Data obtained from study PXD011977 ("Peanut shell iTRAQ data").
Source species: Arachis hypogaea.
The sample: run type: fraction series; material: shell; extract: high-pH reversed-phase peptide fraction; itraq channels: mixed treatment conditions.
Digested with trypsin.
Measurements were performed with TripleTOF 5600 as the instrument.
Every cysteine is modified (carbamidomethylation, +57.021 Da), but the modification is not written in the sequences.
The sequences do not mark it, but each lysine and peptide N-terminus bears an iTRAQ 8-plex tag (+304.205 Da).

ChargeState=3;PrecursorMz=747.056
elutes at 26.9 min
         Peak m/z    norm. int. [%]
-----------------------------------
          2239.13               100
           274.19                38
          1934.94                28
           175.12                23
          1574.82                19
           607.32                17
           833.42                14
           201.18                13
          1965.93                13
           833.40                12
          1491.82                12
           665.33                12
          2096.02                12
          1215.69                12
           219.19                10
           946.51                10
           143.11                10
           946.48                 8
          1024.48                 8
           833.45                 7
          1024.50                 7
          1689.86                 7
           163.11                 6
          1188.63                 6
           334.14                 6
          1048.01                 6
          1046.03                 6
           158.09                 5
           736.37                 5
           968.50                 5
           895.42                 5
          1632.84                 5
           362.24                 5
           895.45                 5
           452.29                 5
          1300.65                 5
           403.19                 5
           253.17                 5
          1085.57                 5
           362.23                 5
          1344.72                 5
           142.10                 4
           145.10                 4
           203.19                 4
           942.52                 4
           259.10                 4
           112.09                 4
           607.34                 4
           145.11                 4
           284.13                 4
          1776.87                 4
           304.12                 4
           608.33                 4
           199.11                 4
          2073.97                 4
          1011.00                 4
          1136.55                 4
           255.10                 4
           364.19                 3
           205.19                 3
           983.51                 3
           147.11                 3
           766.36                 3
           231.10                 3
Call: GTSDTEELRLPEGFEVR (confidence 99%)
Mods: only the fixed ones; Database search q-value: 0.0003; Order taken from the database: S3-D4, T5-E6, L8-R9, F14-E15
Explained peaks:
m/z 175.12: y1 +R
m/z 274.19: y2 +V
m/z 607.32: y5 +GFE
m/z 736.37: y6 +E
m/z 833.42: y7 +P
m/z 946.51: y8 +L
m/z 1215.69: y10 +LR
m/z 1344.72: y11 +E
m/z 1574.82: y13 +TE
m/z 1776.87: y15 +SD
m/z 362.24: b1 +G
m/z 665.33: b4 +TSD
m/z 895.42: b6 +TE
m/z 1024.48: b7 +E
m/z 1632.84: b12
m/z 1689.86: b13 +G
m/z 1965.93: b15 +FE
m/z 158.09: y1-17
m/z 1085.57: y9-17
m/z 1024.50: b16-17^2
m/z 284.13: PEG internal
m/z 334.14: EGF internal
m/z 112.09: imm R-17